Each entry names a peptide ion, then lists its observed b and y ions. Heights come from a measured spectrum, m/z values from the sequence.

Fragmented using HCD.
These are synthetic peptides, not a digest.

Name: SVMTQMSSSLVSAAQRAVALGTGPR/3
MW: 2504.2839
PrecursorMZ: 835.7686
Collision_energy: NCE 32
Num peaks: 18
175.119 166 y_1
187.108 315 b_2
318.148 107 b_3
419.196 80 b_4
487.262 55 y_5
598.847 33 y_12++
677.881 185 y_14++
727.415 173 y_15++
783.957 158 y_16++
827.473 259 y_17++
868.427 34 b_17++
870.989 296 y_18++
914.505 999 y_19++
980.026 981 y_20++
1038.532 34 b_21++
1044.055 397 y_21++
1094.579 520 y_22++
1160.099 187 y_23++

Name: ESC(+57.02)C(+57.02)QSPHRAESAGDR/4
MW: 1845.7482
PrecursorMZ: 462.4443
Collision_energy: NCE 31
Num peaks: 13
175.119 275 y_1
333.497 201 y_9+++
365.848 293 y_10+++
394.859 243 y_11+++
418.204 111 y_4
431.212 152 y_8++
490.888 438 y_13+++
499.742 194 y_9++
544.232 398 y_14+++
548.268 999 y_10++
591.784 764 y_11++
655.813 266 y_12++
735.829 218 y_13++

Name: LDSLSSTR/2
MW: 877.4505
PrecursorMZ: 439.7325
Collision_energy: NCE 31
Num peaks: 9
175.119 70 y_1
229.118 376 b_2
276.167 27 y_2
316.150 158 b_3
363.199 114 y_3
450.231 753 y_4
563.315 205 y_5
650.347 999 y_6
765.374 581 y_7

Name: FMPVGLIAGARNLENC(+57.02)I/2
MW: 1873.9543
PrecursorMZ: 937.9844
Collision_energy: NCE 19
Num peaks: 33
279.116 61 b_2
292.133 127 y_2
376.169 19 b_3
406.175 144 y_3
475.237 35 b_4
532.259 31 b_5
535.218 66 y_4
645.343 140 b_6
648.302 17 y_5
735.400 10 b_14++
758.427 141 b_7
762.345 30 y_6
792.422 51 b_15++
798.930 999 y_15++
829.464 134 b_8
864.450 83 y_16++
872.437 126 b_16++
886.486 28 b_9
918.446 69 y_7
957.523 33 b_10
989.483 56 y_8
1046.505 288 y_9
1113.624 44 b_11
1117.542 283 y_10
1227.667 23 b_12
1230.626 128 y_11
1340.751 76 b_13
1343.710 38 y_12
1400.731 109 y_13
1469.793 97 b_14
1499.800 9 y_14
1583.836 48 b_15
1596.853 79 y_15

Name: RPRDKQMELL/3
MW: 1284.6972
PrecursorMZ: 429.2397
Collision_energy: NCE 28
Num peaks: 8
132.102 456 y_1
245.186 89 y_2
263.148 32 b_4++
391.225 65 b_6++
456.745 70 b_7++
521.267 999 b_8++
525.289 69 b_4
577.809 694 b_9++

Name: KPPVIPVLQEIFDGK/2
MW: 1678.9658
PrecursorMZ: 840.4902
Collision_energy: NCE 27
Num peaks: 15
147.113 114 y_1
204.134 89 y_2
226.155 106 b_2
319.161 31 y_3
422.276 26 b_4
466.230 53 y_4
535.360 109 b_5
573.314 29 y_10++
708.356 29 y_6
727.916 43 y_13++
776.443 999 y_14++
1145.620 359 y_10
1258.704 64 y_11
1454.825 230 y_13
1476.846 52 b_13

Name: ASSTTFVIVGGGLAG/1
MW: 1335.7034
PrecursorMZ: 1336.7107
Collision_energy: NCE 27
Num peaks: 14
431.225 105 y_6
448.204 67 b_5
530.293 451 y_7
595.272 281 b_6
643.377 415 y_8
694.341 906 b_7
742.446 119 y_9
807.425 999 b_8
906.493 871 b_9
963.515 349 b_10
1020.536 197 b_11
1077.557 716 b_12
1190.642 430 b_13
1261.679 385 b_14

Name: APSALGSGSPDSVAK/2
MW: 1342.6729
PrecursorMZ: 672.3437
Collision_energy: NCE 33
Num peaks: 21
147.113 217 y_1
169.097 337 b_2
218.150 132 y_2
256.129 468 b_3
317.218 33 y_3
327.166 376 b_4
404.250 148 y_4
440.250 169 b_5
497.272 51 b_6
509.264 34 y_11++
584.304 46 b_7
616.330 241 y_6
636.825 308 y_14++
703.362 85 y_7
760.384 196 y_8
847.416 263 y_9
904.437 999 y_10
1017.521 346 y_11
1027.469 60 b_12
1088.558 154 y_12
1175.590 269 y_13

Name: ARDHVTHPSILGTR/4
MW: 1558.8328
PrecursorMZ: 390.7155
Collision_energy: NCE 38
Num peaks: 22
175.119 572 y_1
228.146 70 b_2
240.619 105 b_4++
273.140 34 b_7+++
276.167 80 y_2
290.154 60 b_5++
333.188 999 y_3
334.502 25 b_9+++
340.677 95 b_6++
343.172 337 b_3
372.224 24 y_7++
409.207 324 b_7++
446.272 890 y_4
457.733 22 b_8++
480.231 592 b_4
501.249 59 b_9++
559.356 335 y_5
579.300 324 b_5
646.388 483 y_6
680.347 432 b_6
743.441 157 y_7
817.406 207 b_7

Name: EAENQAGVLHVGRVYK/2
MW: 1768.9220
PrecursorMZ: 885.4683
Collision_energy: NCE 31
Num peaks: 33
147.113 154 y_1
201.087 142 b_2
310.176 131 y_2
330.130 129 b_3
409.245 61 y_3
444.173 96 b_4
486.293 43 y_8++
564.338 55 y_10++
565.346 54 y_4
572.231 141 b_5
599.856 124 y_11++
622.367 688 y_5
643.268 67 b_6
663.886 67 y_12++
681.350 174 b_13++
700.290 67 b_7
720.907 306 y_13++
721.436 582 y_6
730.884 147 b_14++
785.428 207 y_14++
799.358 94 b_8
812.416 325 b_15++
820.947 194 y_15++
858.494 996 y_7
971.578 836 y_8
1049.501 244 b_10
1070.647 271 y_9
1127.668 999 y_10
1148.569 141 b_11
1198.705 856 y_11
1326.764 175 y_12
1361.692 41 b_13
1440.807 132 y_13

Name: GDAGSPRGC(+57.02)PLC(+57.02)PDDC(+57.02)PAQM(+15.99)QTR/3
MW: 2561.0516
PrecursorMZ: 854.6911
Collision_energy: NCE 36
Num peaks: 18
244.093 153 b_3
276.167 119 y_2
424.208 345 y_7++
478.206 191 b_10++
534.748 125 b_11++
551.261 296 y_4
667.777 298 y_11++
679.319 180 y_5
750.356 401 y_6
847.409 999 y_7
858.352 799 b_9
1007.440 272 y_8
1068.489 801 b_11
1122.467 295 y_9
1228.520 447 b_12
1237.494 133 y_10
1334.546 611 y_11
1555.626 163 b_15

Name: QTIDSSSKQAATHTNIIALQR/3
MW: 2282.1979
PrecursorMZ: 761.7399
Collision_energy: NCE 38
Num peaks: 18
175.119 539 y_1
230.114 305 b_2
303.178 186 y_2
416.262 69 y_3
487.299 482 y_4
533.312 72 y_9++
600.383 536 y_5
713.467 355 y_6
827.510 831 y_7
913.498 140 y_17++
928.557 999 y_8
971.011 131 y_18++
1027.553 46 y_19++
1065.616 493 y_9
1166.664 366 y_10
1237.701 251 y_11
1308.738 314 y_12
1436.797 141 y_13

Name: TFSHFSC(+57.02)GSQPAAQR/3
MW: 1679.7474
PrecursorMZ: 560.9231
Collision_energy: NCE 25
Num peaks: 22
175.119 12 y_1
249.123 35 b_2
271.656 309 y_5++
303.178 9 y_2
374.215 51 y_3
445.252 68 y_4
462.687 26 b_8++
473.214 9 b_4
506.203 77 b_9++
542.305 999 y_5
570.232 70 b_10++
620.283 27 b_5
670.363 57 y_6
707.315 41 b_6
716.823 21 y_13++
757.395 11 y_7
814.417 10 y_8
867.345 36 b_7
924.367 106 b_8
974.447 63 y_9
1011.399 77 b_9
1139.458 99 b_10